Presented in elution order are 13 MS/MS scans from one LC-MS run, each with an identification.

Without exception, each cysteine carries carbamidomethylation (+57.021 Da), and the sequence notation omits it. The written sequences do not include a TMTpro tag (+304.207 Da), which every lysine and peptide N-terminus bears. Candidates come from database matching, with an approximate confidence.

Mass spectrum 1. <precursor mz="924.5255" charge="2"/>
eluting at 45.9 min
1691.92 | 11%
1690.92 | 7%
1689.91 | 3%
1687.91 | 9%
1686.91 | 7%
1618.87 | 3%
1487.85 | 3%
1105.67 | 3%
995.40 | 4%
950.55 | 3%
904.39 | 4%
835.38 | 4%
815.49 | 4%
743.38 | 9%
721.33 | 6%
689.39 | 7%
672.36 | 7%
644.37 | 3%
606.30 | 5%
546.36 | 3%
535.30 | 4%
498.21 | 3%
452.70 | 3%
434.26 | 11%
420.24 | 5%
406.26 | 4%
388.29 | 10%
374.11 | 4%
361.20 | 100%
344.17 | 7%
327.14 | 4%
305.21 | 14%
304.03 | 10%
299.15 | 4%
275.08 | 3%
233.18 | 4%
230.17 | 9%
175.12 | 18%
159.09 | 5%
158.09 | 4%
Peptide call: ETHKPLGDWR isolated at M+1 (99%)
Mods: only the fixed ones | Formula: C71[13C]14H133N19[15N]4O22 | Source protein: Multifunctional fusion protein (Aldh4a1, B4F768) | Measured neutral mass: 1847.036 Da (M+1 peak)
Assignments: 361.20 y2, 175.12 y1, 305.21 tag ion, 434.26 b1, 743.38 y6, 344.17 y2-NH3, 672.36 b3, 159.09 imm. W, 535.30 b2, 158.09 y1-NH3, 406.26 a1, 644.37 a3

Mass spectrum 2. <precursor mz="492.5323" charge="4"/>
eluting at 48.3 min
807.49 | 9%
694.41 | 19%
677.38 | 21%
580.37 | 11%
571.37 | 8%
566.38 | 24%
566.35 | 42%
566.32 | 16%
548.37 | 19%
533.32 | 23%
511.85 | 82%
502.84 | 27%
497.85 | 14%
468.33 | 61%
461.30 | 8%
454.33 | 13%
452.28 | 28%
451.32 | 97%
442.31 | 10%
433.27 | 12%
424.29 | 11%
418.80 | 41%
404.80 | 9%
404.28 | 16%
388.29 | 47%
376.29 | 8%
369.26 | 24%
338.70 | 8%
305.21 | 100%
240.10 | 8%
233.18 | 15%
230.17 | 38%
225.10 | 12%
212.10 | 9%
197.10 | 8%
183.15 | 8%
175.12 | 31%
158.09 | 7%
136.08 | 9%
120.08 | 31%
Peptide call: FNDGTDEKK isolated at M+1 (98%)
Mods: only the fixed ones | Formula: C68[13C]21H143N15[15N]6O27 | Measured neutral mass: 1966.100 Da (M+1 peak)
Assignments: 305.21 tag ion, 451.32 y1, 120.08 imm. F, 452.28 b1, 566.32 b2, 424.29 a1, 442.31 y2 2+

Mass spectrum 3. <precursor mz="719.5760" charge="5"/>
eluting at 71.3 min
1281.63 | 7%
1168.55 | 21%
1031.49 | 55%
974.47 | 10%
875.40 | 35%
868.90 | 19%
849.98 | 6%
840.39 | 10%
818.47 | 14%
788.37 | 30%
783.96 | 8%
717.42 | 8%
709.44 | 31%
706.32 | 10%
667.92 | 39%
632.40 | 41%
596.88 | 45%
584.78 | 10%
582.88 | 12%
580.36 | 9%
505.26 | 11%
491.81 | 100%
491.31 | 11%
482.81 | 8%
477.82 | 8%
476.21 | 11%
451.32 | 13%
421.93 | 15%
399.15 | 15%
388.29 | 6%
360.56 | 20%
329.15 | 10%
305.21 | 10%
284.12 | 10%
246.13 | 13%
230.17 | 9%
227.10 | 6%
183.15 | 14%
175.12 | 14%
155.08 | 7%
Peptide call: TSGKPIAATM[+15.9949]CIGPEGDLHGVSPGECAVR isolated at M+2 (90%)
Mods: oxidation on M10 | Formula: C139[13C]14H253N39[15N]4O49S3 | Measured neutral mass: 3592.844 Da (M+2 peak)
Assignments: 491.81 b4 2+, 1031.49 y10, 596.88 b6 2+, 632.40 b7 2+, 667.92 b8 2+, 875.40 y8, 709.44 b9-H2O 2+, 788.37 y7, 1168.55 y11, 868.90 y17 2+, 399.15 internal-PEGD, 175.12 y1, 505.26 y4, 284.12 internal-GPE, 584.78 y11 2+, 974.47 y9, 840.39 y16 2+, 305.21 tag ion, 482.81 b4-H2O 2+, 155.08 internal-GP, 1281.63 y12, 227.10 internal-PE

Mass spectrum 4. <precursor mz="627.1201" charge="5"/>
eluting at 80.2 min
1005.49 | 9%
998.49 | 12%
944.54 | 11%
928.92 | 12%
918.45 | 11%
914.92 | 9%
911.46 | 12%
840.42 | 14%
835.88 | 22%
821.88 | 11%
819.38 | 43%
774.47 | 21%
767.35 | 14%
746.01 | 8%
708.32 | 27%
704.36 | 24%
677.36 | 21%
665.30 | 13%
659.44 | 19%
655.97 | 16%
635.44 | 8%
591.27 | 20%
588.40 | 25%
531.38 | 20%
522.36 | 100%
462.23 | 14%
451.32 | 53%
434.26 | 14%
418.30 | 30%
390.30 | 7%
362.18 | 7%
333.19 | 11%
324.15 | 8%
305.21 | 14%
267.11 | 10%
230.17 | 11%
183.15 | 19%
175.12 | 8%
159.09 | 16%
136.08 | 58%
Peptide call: EWGYASHN[+0.9840]GPEHWHELYPIAK isolated at M+1 (90%)
Mods: deamidation on N8 | Formula: C134[13C]14H206N32[15N]4O39 | Source protein: Carbonic anhydrase 3 (Ca3, P14141) | Measured neutral mass: 3130.564 Da (M+1 peak)
Assignments: 522.36 y2, 136.08 imm. Y, 451.32 y1, 708.32 b15 3+, 835.88 b12 2+, 677.36 b3, 159.09 imm. W, 434.26 b1, 767.35 b11 2+, 305.21 tag ion, 840.42 b4, 665.30 b14 3+, 928.92 b13 2+, 998.49 b6, 911.46 b5, 267.11 internal-EH, 324.15 internal-HW, 635.44 y3, 746.01 b16 3+

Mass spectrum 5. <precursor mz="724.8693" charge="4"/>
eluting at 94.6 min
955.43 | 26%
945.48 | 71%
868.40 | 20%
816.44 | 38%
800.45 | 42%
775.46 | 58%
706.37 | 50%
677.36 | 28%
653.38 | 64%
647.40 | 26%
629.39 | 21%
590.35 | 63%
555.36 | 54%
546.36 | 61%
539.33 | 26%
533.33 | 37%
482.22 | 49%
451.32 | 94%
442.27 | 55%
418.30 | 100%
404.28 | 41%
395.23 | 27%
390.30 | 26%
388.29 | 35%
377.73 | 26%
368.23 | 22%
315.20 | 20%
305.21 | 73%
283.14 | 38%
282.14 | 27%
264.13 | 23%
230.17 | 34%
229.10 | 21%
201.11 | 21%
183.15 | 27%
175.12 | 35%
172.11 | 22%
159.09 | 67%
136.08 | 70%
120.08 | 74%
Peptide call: LQTQPPSLPGQPPMYSGTIDCFR isolated at M+2 (90%)
Mods: only the fixed ones | Formula: C122[13C]7H201N31[15N]2O38S2 | Source protein: Mitochondrial carnitine/acylcarnitine carrier protein (Slc25a20, P97521) | Measured neutral mass: 2895.448 Da (M+2 peak)
Assignments: 418.30 b1, 120.08 imm. F, 305.21 tag ion, 136.08 imm. Y, 546.36 b2, 775.46 b4, 482.22 y3, 283.14 internal-PGQ, 175.12 y1, 282.14 internal-PPS, 395.23 internal-PPSL, 390.30 a1, 955.43 y8, 647.40 b3, 264.13 internal-PPS-H2O, 629.39 b3-H2O, 868.40 y7

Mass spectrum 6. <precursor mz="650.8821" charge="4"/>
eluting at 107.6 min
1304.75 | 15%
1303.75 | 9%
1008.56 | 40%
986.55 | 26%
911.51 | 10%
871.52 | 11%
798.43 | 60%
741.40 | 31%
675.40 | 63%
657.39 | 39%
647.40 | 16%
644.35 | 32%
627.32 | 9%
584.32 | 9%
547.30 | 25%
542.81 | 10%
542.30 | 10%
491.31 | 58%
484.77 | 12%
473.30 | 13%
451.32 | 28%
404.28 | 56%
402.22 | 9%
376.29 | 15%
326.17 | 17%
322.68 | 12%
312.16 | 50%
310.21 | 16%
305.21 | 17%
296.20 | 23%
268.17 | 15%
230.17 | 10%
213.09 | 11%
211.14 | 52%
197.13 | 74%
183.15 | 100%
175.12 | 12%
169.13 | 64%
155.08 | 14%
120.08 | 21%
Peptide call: VSPSPVDPIVPVVPIGPPPAGFR isolated at M+2 (99%)
Mods: only the fixed ones | Formula: C117[13C]7H197N27[15N]2O31 | Source protein: Pyruvate carboxylase, mitochondrial (Pc, P52873) | Measured neutral mass: 2599.499 Da (M+2 peak)
Assignments: 183.15 internal-PI-CO, 197.13 internal-PV, 169.13 internal-PV-CO, 675.40 b4, 798.43 y8, 491.31 b2, 404.28 b1, 211.14 internal-PI, 312.16 internal-PVD, 1008.56 y10, 657.39 b4-H2O, 644.35 y6, 741.40 y7, 986.55 b7, 547.30 y5, 296.20 internal-VPV, 120.08 imm. F, 326.17 internal-DPI, 305.21 tag ion, 647.40 a4, 310.21 internal-PIV, 376.29 a1, 268.17 internal-PIG, 1304.75 y13 13C, 155.08 internal-GP, 473.30 b2-H2O, 175.12 y1, 322.68 y6 2+, 871.52 b6, 213.09 internal-DP, 911.51 y9, 627.32 y6-NH3, 1303.75 y13

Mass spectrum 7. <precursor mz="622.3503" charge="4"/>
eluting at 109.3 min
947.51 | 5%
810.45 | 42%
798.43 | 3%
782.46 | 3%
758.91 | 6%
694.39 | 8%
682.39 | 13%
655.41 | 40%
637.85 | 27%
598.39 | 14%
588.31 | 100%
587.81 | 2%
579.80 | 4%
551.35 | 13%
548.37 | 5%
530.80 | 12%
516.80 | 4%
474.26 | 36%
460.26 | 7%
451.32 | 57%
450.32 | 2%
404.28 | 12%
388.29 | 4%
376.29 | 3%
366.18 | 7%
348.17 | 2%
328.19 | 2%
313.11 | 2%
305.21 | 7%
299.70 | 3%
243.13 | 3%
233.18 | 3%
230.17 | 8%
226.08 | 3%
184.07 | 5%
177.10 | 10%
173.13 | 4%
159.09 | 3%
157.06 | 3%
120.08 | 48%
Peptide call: VFMQHIDVLENSLGFK isolated at M+1 (99%)
Mods: only the fixed ones | Formula: C102[13C]14H183N23[15N]4O30S | Measured neutral mass: 2485.372 Da (M+1 peak)
Assignments: 588.31 b7 2+, 451.32 y1, 120.08 imm. F, 810.45 b4, 655.41 y3, 474.26 b5 2+, 637.85 b8 2+, 598.39 y2, 551.35 b2, 682.39 b3, 530.80 b6 2+, 404.28 b1, 694.39 b9 2+, 305.21 tag ion, 366.18 internal-HID, 758.91 b10 2+, 947.51 b5, 579.80 b7-NH3 2+, 782.46 a4, 243.13 internal-LE, 376.29 a1, 299.70 y2 2+, 328.19 internal-IDV

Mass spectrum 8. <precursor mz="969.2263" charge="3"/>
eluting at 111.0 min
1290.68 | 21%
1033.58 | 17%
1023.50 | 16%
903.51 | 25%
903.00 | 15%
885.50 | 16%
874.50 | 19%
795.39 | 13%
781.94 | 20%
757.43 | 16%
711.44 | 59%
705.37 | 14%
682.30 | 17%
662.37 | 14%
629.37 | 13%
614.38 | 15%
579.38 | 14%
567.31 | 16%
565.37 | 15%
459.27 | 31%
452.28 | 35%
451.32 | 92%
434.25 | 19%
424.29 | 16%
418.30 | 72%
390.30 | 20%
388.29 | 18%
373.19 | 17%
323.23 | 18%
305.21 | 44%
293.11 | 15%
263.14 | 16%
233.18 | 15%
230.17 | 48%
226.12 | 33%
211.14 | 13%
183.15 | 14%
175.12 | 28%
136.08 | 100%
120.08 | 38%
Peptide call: FLGYTEKDIELLYPYK isolated at M+1 (99%)
Mods: only the fixed ones | Formula: C121[13C]21H217N21[15N]6O36 | Source protein: Epoxide hydrolase 1 (Ephx1, P07687) | Measured neutral mass: 2904.657 Da (M+1 peak)
Assignments: 136.08 imm. Y, 451.32 y1, 711.44 y3, 305.21 tag ion, 120.08 imm. F, 452.28 b1, 903.51 b10 2+ 13C, 781.94 b8 2+, 874.50 y4, 424.29 a1, 614.38 y2, 565.37 b2, 903.00 b10 2+

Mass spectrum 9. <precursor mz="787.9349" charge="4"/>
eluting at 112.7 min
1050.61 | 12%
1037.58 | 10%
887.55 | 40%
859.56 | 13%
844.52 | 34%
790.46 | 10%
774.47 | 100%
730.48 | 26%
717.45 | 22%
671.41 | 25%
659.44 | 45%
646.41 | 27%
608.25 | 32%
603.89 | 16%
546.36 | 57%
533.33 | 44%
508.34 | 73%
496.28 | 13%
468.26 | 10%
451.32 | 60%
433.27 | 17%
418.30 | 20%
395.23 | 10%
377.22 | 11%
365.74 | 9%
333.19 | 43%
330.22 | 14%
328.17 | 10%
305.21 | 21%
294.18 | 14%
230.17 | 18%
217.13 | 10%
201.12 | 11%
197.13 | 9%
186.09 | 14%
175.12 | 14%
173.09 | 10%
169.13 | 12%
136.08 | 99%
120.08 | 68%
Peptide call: IDIAGIYPPVTTPFTATAEVDYGK isolated at M+1 (90%)
Mods: only the fixed ones | Formula: C134[13C]14H229N27[15N]4O43 | Source protein: 4-hydroxy-2-oxoglutarate aldolase, mitochondrial (Hoga1, A6JHA2) | Measured neutral mass: 3147.710 Da (M+1 peak)
Assignments: 774.47 b5, 136.08 imm. Y, 508.34 y2, 120.08 imm. F, 451.32 y1, 533.33 b2, 887.55 b6, 646.41 b3, 671.41 y3, 717.45 b4, 305.21 tag ion, 418.30 b1, 294.18 internal-PPV, 859.56 a6, 496.28 internal-PPVTT, 1050.61 b7, 169.13 internal-PV-CO, 201.12 internal-VT, 173.09 internal-TA, 395.23 internal-PPVT, 197.13 internal-PV

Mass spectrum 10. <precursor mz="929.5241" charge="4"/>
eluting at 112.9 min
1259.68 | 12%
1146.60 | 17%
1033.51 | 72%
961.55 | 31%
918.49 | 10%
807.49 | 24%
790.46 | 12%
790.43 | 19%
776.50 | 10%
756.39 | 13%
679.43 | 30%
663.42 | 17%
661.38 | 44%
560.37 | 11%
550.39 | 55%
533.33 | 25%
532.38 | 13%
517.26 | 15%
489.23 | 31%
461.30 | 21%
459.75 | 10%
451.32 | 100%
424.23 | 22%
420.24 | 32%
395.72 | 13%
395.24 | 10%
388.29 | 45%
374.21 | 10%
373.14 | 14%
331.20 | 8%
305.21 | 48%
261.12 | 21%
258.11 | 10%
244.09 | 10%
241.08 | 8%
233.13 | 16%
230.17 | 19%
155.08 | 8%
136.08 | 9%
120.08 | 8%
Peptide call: DIQEGADILMVKPGLPYLDMVQEVK isolated at M+1 (99%)
Mods: only the fixed ones | Formula: C149[13C]21H280N32[15N]6O48S2 | Source protein: Delta-aminolevulinic acid dehydratase (Alad, P06214) | Measured neutral mass: 3714.067 Da (M+1 peak)
Assignments: 451.32 y1, 1033.51 b7, 550.39 y2, 305.21 tag ion, 661.38 b3, 420.24 b1, 489.23 internal-PYLD, 961.55 b12 2+, 679.43 y3, 533.33 b2, 807.49 y4, 261.12 internal-PY, 790.43 b4, 1146.60 b8, 663.42 internal-MVK, 233.13 internal-PY-CO, 373.14 internal-EGAD, 532.38 y2-H2O, 790.46 y4-NH3, 1259.68 b9, 244.09 internal-GAD, 776.50 internal-LMVK, 374.21 internal-LPY, 395.24 y4-H2O 2+, 258.11 internal-QE, 918.49 b6, 136.08 imm. Y, 155.08 internal-PG

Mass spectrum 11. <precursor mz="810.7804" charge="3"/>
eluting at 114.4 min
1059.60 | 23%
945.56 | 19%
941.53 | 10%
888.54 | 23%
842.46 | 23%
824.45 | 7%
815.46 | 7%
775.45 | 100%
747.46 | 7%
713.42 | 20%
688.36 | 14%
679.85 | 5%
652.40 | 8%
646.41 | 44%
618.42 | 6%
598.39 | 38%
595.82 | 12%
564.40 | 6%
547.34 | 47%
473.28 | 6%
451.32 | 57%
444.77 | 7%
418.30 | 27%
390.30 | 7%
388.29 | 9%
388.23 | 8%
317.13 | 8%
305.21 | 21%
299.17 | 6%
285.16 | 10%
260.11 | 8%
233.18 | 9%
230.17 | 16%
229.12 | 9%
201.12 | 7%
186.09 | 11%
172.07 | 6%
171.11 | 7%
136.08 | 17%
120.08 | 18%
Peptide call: LEVELGNMQGLVEDFK isolated at M+1 (99%)
Mods: only the fixed ones | Formula: C96[13C]14H179N21[15N]4O33S | Source protein: Keratin, type II cytoskeletal 8 (Krt8, Q10758) | Measured neutral mass: 2429.319 Da (M+1 peak)
Assignments: 775.45 b4, 451.32 y1, 547.34 b2, 646.41 b3, 598.39 y2, 418.30 b1, 1059.60 b7, 842.46 y4, 888.54 b5, 305.21 tag ion, 713.42 y3, 945.56 b6, 120.08 imm. F, 186.09 internal-QG, 941.53 y5, 285.16 internal-LGN, 229.12 internal-EV, 317.13 internal-MQG, 260.11 internal-MQ, 747.46 a4, 171.11 internal-LG, 201.12 internal-EV-CO, 390.30 a1, 824.45 y4-H2O, 299.17 internal-QGL, 618.42 a3, 172.07 internal-GN

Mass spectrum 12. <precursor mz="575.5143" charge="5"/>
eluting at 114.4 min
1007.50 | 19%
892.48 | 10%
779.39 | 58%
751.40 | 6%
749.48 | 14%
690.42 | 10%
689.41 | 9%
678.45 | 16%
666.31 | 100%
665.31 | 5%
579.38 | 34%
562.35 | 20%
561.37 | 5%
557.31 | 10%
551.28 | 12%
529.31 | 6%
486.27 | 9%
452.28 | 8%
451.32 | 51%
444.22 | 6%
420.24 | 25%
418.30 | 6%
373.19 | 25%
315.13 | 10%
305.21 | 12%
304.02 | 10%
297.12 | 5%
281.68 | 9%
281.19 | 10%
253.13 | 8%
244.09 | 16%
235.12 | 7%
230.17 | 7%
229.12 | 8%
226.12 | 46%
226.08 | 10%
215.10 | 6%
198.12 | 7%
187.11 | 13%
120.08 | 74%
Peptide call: DMDLIDVNEAFAPQFLAVQK isolated at M+1 (98%)
Mods: only the fixed ones | Formula: C118[13C]14H208N26[15N]4O38S | Source protein: 3-ketoacyl-CoA thiolase, mitochondrial (Acaa2, P13437) | Measured neutral mass: 2872.535 Da (M+1 peak)
Assignments: 666.31 b3, 120.08 imm. F, 779.39 b4, 451.32 y1, 226.12 internal-PQ, 579.38 y2, 373.19 internal-PQF, 420.24 b1, 562.35 y2-NH3, 1007.50 b6, 244.09 internal-NE, 678.45 y3, 749.48 y4, 187.11 internal-DV-CO, 551.28 b2, 305.21 tag ion, 226.08 internal-NE-H2O, 315.13 internal-NEA, 557.31 internal-PQFLA, 892.48 b5, 281.68 y2-NH3 2+, 486.27 internal-PQFL, 229.12 internal-DL, 198.12 internal-PQ-CO, 215.10 internal-DV, 751.40 a4, 444.22 internal-FAPQ, 561.37 y2-H2O, 297.12 internal-NEA-H2O

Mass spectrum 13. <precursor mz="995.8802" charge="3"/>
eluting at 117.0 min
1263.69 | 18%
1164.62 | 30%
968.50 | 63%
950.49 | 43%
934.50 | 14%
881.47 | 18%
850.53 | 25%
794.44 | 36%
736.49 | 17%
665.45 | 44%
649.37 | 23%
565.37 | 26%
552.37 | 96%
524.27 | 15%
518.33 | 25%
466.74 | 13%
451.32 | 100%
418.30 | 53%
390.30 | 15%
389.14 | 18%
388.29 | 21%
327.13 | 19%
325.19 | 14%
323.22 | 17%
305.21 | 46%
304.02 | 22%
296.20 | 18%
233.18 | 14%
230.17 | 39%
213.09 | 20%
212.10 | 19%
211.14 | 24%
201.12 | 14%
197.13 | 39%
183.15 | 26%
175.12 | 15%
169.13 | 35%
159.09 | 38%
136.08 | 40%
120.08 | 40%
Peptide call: LFNDSSPVVLGESWDALNAITK isolated at M+1 (99%)
Mods: only the fixed ones | Formula: C123[13C]14H216N28[15N]4O41 | Measured neutral mass: 2984.619 Da (M+1 peak)
Assignments: 451.32 y1, 552.37 y2, 968.50 b6, 418.30 b1, 305.21 tag ion, 665.45 y3, 950.49 b6-H2O, 120.08 imm. F, 197.13 internal-PV, 159.09 imm. W, 794.44 b4, 169.13 internal-PV-CO, 1164.62 b8, 565.37 b2, 850.53 y5, 389.14 internal-SWD, 881.47 b5, 1263.69 b9, 296.20 internal-PVV, 736.49 y4, 390.30 a1

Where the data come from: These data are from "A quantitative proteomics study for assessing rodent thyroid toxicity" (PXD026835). Taxonomy: Rattus norvegicus. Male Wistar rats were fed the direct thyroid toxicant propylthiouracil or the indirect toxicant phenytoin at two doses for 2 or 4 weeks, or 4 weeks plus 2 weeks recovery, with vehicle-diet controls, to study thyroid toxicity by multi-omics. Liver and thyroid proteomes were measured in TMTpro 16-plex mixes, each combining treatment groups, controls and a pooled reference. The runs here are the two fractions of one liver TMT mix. The sample: strain: Wistar (RjHan:WI), male; material: liver; fraction: 2. Protease used: trypsin. Peptides were fragmented with HCD and the spectra were recorded on Q Exactive HF.